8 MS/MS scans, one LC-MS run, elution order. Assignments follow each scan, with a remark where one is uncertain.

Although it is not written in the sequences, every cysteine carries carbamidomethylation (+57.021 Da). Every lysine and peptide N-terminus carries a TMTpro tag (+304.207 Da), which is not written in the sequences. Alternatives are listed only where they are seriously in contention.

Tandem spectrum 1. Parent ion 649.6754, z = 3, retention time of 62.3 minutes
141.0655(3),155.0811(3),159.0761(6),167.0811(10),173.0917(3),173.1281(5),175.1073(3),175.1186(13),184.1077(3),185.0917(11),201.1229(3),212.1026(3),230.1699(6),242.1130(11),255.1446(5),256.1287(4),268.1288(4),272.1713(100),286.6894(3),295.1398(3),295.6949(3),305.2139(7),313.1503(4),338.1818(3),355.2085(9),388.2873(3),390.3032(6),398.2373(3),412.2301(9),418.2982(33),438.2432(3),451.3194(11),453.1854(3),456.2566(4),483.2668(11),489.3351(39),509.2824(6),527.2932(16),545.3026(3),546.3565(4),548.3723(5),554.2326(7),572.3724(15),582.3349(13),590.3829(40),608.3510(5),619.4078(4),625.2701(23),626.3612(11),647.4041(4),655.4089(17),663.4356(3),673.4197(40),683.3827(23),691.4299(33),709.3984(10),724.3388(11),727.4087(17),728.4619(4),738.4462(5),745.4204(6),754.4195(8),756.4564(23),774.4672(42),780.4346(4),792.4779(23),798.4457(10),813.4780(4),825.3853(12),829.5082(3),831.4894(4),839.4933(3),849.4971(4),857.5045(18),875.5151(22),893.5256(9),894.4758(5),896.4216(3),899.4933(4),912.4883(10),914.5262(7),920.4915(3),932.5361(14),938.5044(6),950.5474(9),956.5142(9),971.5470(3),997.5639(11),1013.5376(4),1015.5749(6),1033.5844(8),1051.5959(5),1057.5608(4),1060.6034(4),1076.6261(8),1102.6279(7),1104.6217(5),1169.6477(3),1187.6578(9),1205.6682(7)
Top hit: IATTTTGTATVATT[+79.9663]PR
Conf.: 99%
Theoretical neutral mass: 1946.0046 Da; Matched intensity: 63%; Bonds covered: 15 of 15; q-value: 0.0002; Species: Mus musculus; Observed mass: 1946.004 Da
Identified fragments:
internal TG-18: 141.0655
internal AT-18: 155.0811
internal TG: 159.0761
internal AT: 173.0917
internal TV-28: 173.1281
y1: 175.1186
internal TV: 201.1229
y2-17: 255.1446
y2: 272.1713
intact tag: 305.2139
y3-98: 355.2085
a1: 390.3032
b1: 418.2982
y3: 453.1854
y4-98: 456.2566
b2: 489.3351
y5-98: 527.2932
y4: 554.2326
b3-18: 572.3724
b3: 590.3829
y5: 625.2701
y6-98: 626.3612
a4: 663.4356
b4-18: 673.4197
b4: 691.4299
y6: 724.3388
y7-98: 727.4087
b5-18: 774.4672
b5: 792.4779
y8-98: 798.4457
y7: 825.3853
b6-18: 875.5151
b6: 893.5256
y8: 896.4216
y9-98: 899.4933
b7-18: 932.5361
b7: 950.5474
y10-98: 956.5142
b8-18: 1033.5844
b8: 1051.5959
y11-98: 1057.5608
b9-18: 1104.6217
b10-18: 1205.6682

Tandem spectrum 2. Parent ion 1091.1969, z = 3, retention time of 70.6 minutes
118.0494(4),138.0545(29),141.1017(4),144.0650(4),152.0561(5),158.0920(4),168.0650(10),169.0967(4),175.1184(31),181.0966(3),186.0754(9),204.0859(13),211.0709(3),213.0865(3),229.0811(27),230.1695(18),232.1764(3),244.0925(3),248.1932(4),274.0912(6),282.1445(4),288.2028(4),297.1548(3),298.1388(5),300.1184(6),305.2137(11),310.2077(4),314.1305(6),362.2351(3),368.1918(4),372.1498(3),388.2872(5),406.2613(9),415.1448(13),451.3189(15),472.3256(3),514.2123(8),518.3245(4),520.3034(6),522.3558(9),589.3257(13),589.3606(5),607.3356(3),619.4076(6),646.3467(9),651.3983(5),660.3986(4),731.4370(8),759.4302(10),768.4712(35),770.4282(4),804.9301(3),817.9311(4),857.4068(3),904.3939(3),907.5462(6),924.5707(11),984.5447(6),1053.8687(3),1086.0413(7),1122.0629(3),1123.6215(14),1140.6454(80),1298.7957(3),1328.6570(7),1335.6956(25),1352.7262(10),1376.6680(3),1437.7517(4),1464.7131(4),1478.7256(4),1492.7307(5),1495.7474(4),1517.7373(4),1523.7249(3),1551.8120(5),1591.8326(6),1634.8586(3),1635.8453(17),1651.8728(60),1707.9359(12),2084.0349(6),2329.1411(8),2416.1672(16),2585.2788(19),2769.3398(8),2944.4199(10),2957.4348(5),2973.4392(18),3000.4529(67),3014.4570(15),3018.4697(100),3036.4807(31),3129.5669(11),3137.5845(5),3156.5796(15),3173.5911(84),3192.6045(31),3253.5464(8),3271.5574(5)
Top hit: TNS[+79.9663]GISSASGGSTEPTTPDSERPAQALLR
Conf.: 85%
Theoretical neutral mass: 3270.5690 Da; Matched intensity: 32%; Bonds covered: 12 of 28; Species: Mus musculus; Observed mass: 3270.569 Da
Identified fragments:
y1-17: 158.0920
y1: 175.1184
y2: 288.2028
internal PAQ: 297.1548
internal PDS: 300.1184
intact tag: 305.2137
internal PAQA: 368.1918
b1: 406.2613
y4: 472.3256
b2: 520.3034
b3-98: 589.3257
b4-98: 646.3467
b5-98: 759.4302
y7: 768.4712
y15-17^2: 817.9311
b5: 857.4068
y8-17: 907.5462
y8: 924.5707
y10-17: 1123.6215
y10: 1140.6454
y12-17: 1335.6956
y12: 1352.7262
y15-17: 1634.8586
y15: 1651.8728
y26: 2585.2788
prec: 3271.5574

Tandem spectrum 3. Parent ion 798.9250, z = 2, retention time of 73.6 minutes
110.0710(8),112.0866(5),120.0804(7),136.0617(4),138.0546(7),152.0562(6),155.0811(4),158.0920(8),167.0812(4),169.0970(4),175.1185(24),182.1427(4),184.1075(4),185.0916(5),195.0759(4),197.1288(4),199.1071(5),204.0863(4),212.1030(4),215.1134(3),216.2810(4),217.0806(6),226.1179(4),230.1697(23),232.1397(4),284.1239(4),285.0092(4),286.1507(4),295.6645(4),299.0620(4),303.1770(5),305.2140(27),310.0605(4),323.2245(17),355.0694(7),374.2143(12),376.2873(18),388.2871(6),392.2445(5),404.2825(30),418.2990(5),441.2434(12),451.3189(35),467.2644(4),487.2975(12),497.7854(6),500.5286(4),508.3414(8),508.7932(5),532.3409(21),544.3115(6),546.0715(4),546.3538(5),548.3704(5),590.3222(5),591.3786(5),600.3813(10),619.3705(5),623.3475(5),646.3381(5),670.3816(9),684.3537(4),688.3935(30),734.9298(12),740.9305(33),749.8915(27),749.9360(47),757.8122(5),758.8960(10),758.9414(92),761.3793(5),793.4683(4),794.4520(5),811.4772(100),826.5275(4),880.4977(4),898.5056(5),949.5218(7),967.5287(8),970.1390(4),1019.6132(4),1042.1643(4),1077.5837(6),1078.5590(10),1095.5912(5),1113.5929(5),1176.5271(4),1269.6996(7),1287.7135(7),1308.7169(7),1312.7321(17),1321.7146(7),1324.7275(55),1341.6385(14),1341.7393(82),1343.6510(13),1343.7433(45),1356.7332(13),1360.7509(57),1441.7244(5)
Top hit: VQSS[+79.9663]PNLLAAGR
Conf.: 95%
Theoretical neutral mass: 1595.8357 Da; Matched intensity: 31%; Bonds covered: 10 of 11; Species: Mus musculus; Observed mass: 1595.835 Da
Identified fragments:
immonium R-17: 112.0866
y1-17: 158.0920
y1: 175.1185
y2-17: 215.1134
y2: 232.1397
y3-17: 286.1507
y3: 303.1770
intact tag: 305.2140
y4: 374.2143
a1: 376.2873
b1: 404.2825
y5: 487.2975
b2: 532.3409
a3: 591.3786
y6: 600.3813
b3: 619.3705
b4-98: 688.3935
prec-98^2: 749.9360
y8-17: 794.4520
y8: 811.4772
y9-98: 880.4977
y10-98: 967.5287
y11-98: 1095.5912

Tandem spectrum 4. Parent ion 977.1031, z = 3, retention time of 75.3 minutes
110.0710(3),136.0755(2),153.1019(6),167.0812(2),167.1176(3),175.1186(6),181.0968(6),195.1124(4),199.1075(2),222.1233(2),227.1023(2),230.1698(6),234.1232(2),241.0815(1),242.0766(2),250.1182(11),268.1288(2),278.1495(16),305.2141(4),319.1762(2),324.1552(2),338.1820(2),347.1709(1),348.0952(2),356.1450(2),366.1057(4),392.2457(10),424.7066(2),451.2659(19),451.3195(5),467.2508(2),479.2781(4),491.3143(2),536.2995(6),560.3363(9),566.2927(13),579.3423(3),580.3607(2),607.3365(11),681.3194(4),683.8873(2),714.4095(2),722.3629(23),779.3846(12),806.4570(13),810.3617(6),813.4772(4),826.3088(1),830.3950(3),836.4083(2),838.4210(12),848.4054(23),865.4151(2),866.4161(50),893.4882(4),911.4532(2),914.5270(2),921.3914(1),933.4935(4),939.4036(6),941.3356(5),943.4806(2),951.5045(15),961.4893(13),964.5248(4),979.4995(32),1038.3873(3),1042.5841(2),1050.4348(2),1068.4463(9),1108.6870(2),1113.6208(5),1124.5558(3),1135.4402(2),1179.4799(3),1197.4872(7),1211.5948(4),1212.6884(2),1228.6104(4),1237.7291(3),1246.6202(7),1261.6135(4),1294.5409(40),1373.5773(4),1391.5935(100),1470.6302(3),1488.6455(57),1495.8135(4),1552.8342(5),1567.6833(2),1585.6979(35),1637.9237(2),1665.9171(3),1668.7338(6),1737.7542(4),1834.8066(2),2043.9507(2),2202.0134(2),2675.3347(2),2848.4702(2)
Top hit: SSGADGSLPST[+79.9663]PPPPEEEEDDLYR
Conf.: 80%
Alternatives: SSGADGSLPS[+79.9663]TPPPPEEEEDDLYR (prob. 15%)
These differ only in where the modification sits.
Species: Mus musculus; Observed mass: 2928.287 Da
Identified fragments (first sequence):
immonium Y: 136.0755
internal PP-28: 167.1176
y1: 175.1186
internal PP: 195.1124
internal PE-28: 199.1075
internal PE: 227.1023
intact tag: 305.2141
internal PPE: 324.1552
y2: 338.1820
internal PST[+79.9663]-18: 348.0952
internal PEE: 356.1450
internal PST[+79.9663]: 366.1057
b1: 392.2457
y3: 451.2659
b2: 479.2781
b3: 536.2995
y4: 566.2927
a4: 579.3423
b4: 607.3365
y5: 681.3194
b5: 722.3629
b6: 779.3846
y6: 810.3617
a7: 838.4210
b7-18: 848.4054
b7: 866.4161
y7-18: 921.3914
y7: 939.4036
a8: 951.5045
b8-18: 961.4893
b8: 979.4995
y8-18: 1050.4348
y8: 1068.4463
y9-18: 1179.4799
y9: 1197.4872
b11-98: 1246.6202
y10: 1294.5409
y11-18: 1373.5773
y11: 1391.5935
y12-18: 1470.6302
y12: 1488.6455
y13-18: 1567.6833
y13: 1585.6979
y14-98: 1668.7338

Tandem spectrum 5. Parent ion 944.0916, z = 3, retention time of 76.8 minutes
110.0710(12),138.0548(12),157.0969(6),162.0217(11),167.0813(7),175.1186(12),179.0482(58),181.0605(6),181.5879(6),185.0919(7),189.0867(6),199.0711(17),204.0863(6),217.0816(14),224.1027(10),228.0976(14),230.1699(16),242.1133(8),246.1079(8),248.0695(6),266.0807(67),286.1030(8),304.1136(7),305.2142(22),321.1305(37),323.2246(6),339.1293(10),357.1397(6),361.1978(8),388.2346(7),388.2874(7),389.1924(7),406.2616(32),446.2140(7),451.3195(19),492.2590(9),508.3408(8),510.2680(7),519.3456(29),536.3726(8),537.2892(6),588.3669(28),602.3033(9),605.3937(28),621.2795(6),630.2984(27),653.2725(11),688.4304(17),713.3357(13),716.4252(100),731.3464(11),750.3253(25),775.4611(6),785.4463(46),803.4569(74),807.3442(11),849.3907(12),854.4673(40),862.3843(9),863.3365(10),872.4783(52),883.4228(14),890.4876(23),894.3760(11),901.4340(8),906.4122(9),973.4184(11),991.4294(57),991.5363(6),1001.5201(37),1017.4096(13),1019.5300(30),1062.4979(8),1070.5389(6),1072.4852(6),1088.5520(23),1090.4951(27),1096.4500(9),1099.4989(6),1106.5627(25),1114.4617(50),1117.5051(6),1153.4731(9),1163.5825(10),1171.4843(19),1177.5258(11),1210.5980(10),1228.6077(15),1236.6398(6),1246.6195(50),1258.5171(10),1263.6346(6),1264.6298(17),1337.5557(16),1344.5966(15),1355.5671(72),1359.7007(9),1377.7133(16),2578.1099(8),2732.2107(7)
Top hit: TLS[+79.9663]QSSESGTLPSGPPGHTMEVSC
Conf.: 98%
Theoretical neutral mass: 2829.2523 Da; Matched intensity: 53%; Bonds covered: 12 of 23; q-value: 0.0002; Species: Mus musculus; Observed mass: 2829.253 Da
Identified fragments:
immonium H: 110.0710
internal PS-28: 157.0969
internal PS-18: 167.0813
y1: 179.0482
internal PS: 185.0919
internal SE-28: 189.0867
internal SE-18: 199.0711
internal SE: 217.0816
internal PSG-18: 224.1027
internal SGT-18: 228.0976
internal PSG: 242.1133
internal SGT: 246.1079
y2-18: 248.0695
y2: 266.0807
internal SSE-18: 286.1030
internal SSE: 304.1136
intact tag: 305.2142
internal PPGH: 389.1924
b1: 406.2616
b2: 519.3456
b3-98: 588.3669
internal PPGHTM: 621.2795
internal PGHTME: 653.2725
b4-98: 716.4252
b5-98: 803.4569
y7: 863.3365
b5-18: 883.4228
b6-98: 890.4876
b5: 901.4340
y9: 1017.4096
b7-98: 1019.5300
y10-18: 1096.4500
b7-18: 1099.4989
b8-98: 1106.5627
y10: 1114.4617
b7: 1117.5051
y11-18: 1153.4731
b9-98: 1163.5825
y11: 1171.4843
y12: 1258.5171
b10-98: 1264.6298
y13-18: 1337.5557
b10-18: 1344.5966
y13: 1355.5671
b11-98: 1377.7133

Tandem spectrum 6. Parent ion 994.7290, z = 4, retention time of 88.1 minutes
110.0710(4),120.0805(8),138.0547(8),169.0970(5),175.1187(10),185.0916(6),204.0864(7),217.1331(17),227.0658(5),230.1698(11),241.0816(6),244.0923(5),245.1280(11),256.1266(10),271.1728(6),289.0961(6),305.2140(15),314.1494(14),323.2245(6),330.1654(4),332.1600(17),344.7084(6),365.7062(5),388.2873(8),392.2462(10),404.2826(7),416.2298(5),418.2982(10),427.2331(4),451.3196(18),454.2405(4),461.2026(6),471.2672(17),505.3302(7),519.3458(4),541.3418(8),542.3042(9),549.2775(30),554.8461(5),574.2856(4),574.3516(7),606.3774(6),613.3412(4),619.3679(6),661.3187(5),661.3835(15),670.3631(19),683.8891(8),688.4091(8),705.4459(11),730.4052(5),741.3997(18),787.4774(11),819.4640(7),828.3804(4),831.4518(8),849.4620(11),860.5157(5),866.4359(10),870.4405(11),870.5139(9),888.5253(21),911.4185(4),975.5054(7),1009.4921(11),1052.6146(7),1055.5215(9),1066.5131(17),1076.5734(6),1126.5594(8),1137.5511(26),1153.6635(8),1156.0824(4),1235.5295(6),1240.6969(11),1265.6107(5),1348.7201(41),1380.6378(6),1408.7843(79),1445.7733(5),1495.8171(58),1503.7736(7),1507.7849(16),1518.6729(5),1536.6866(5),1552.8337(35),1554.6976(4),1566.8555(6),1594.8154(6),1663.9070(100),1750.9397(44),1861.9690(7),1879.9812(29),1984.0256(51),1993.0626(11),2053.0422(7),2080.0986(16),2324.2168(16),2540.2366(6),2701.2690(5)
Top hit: SLS[+79.9663]SSTCGAQDSSPFSLESPASPASTAKPNYR
Conf.: 75%
Alternatives: SLSS[+79.9663]STCGAQDSSPFSLESPASPASTAKPNYR (prob. 15%); SLSSS[+79.9663]TCGAQDSSPFSLESPASPASTAKPNYR (prob. 10%)
These differ only in where the modification sits.
Species: Mus musculus; Observed mass: 3974.887 Da
Identified fragments (first sequence):
immonium F: 120.0805
internal PA: 169.0970
y1: 175.1187
internal SP: 185.0916
internal PF-28: 217.1331
internal QD: 244.0923
internal PF: 245.1280
internal SPA: 256.1266
internal CGA: 289.0961
intact tag: 305.2140
internal SPF-18: 314.1494
internal SLE: 330.1654
internal SPF: 332.1600
b1: 392.2462
b2: 505.3302
y4: 549.2775
internal PFSLE: 574.2856
b3-98: 574.3516
internal PFSLES: 661.3187
b4-98: 661.3835
b5-18: 828.3804
b6-98: 849.4620
internal PASTAK: 860.5157
b7-98: 1009.4921
y6: 1052.6146
b8-98: 1066.5131
b9-98: 1137.5511
y7: 1153.6635
b9: 1235.5295
y8: 1240.6969
b10-98: 1265.6107
b11-98: 1380.6378
y10: 1408.7843
y11: 1495.8171
b13-98: 1554.6976
y12: 1566.8555
y13: 1663.9070
y14: 1750.9397
y15-18: 1861.9690
y15: 1879.9812
y16: 1993.0626
y17: 2080.0986
y19: 2324.2168

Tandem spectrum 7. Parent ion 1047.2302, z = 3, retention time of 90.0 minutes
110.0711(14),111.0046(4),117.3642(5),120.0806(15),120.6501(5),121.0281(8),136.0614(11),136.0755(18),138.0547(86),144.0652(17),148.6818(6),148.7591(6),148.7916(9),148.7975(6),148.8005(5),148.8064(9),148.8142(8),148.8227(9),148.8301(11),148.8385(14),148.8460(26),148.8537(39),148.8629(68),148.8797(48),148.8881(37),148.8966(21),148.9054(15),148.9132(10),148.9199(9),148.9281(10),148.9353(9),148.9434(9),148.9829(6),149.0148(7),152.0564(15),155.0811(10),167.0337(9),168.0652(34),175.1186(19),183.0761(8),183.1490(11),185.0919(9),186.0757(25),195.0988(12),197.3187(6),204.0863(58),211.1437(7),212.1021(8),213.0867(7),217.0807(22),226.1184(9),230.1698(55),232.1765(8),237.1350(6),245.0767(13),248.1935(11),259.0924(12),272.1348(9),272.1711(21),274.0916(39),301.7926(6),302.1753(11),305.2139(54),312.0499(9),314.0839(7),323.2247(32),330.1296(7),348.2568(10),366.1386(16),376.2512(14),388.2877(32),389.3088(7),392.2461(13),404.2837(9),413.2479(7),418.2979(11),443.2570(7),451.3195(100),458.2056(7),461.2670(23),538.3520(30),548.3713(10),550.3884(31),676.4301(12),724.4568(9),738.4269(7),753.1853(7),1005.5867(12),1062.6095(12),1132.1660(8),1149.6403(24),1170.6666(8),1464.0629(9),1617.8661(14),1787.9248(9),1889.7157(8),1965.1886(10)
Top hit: SS[+79.9663]PYGTLKPEEISGPGLAESK
Conf.: 45%
Alternatives: SSPY[+79.9663]GTLKPEEISGPGLAESK (prob. 40%); SSPYGT[+79.9663]LKPEEISGPGLAESK (prob. 5%)
These differ only in where the modification sits.
Species: Mus musculus; Observed mass: 3138.669 Da
Identified fragments (first sequence):
immonium Y: 136.0755
intact tag: 305.2139
b1: 392.2461
y1: 451.3195
b2-98: 461.2670
y2: 538.3520
y4: 738.4269
y7: 1005.5867
y8: 1062.6095
y9: 1149.6403
y13: 1617.8661

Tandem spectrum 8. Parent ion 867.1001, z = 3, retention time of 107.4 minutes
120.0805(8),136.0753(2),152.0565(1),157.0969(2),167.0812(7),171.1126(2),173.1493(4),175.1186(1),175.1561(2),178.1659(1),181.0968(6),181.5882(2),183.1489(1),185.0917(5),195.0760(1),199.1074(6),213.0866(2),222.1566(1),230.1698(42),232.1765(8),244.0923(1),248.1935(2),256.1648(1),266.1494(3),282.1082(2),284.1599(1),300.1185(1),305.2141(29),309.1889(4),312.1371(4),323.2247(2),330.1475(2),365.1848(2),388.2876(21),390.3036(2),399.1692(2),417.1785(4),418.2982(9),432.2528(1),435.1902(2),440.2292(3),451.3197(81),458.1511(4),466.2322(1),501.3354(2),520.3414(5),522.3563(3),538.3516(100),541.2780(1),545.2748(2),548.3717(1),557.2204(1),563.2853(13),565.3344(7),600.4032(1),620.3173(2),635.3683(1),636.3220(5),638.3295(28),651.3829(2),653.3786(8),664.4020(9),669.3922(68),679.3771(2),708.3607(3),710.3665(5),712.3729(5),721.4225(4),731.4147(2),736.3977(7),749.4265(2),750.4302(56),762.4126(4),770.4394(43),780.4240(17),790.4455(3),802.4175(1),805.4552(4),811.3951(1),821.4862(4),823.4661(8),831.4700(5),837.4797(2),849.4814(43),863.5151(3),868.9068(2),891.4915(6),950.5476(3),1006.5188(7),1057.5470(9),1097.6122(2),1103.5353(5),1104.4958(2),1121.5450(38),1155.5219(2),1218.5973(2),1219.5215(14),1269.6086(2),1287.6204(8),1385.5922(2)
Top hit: IM[+15.9949]VGS[+79.9663]TDDPSVFSLPDSK
Conf.: 75%
Alternatives: IM[+15.9949]VGST[+79.9663]DDPSVFSLPDSK (prob. 20%)
These differ only in where the modification sits.
Species: Mus musculus; Observed mass: 2598.278 Da
Identified fragments (first sequence):
immonium F: 120.0805
internal VG: 157.0969
internal PS-18: 167.0812
internal PS: 185.0917
internal DP: 213.0866
internal PSV-18: 266.1494
internal DPS-18: 282.1082
internal PSV: 284.1599
internal DPS: 300.1185
intact tag: 305.2141
a1: 390.3036
b1: 418.2982
y1: 451.3197
b2-64: 501.3354
y2-18: 520.3414
y2: 538.3516
b2: 565.3344
b3-64: 600.4032
y3-18: 635.3683
y3: 653.3786
b3: 664.4020
b4: 721.4225
y4: 750.4302
b5-98: 790.4455
y5: 863.5151
b6-98: 891.4915
y6: 950.5476
b7-98: 1006.5188
y7: 1097.6122
b7: 1104.4958
b8-98: 1121.5450
b8-64: 1155.5219
b9-98: 1218.5973
b8: 1219.5215
b10-18: 1385.5922

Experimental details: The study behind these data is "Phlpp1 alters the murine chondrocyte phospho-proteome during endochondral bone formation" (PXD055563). The biological material was derived from Mus musculus. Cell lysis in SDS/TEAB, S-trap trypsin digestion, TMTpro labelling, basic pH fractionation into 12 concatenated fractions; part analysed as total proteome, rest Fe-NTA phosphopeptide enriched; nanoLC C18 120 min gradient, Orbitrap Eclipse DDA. Sample details: material: chondrocytes; extract: phosphopeptide enriched (Fe-NTA); fraction: 11. Protease used: trypsin.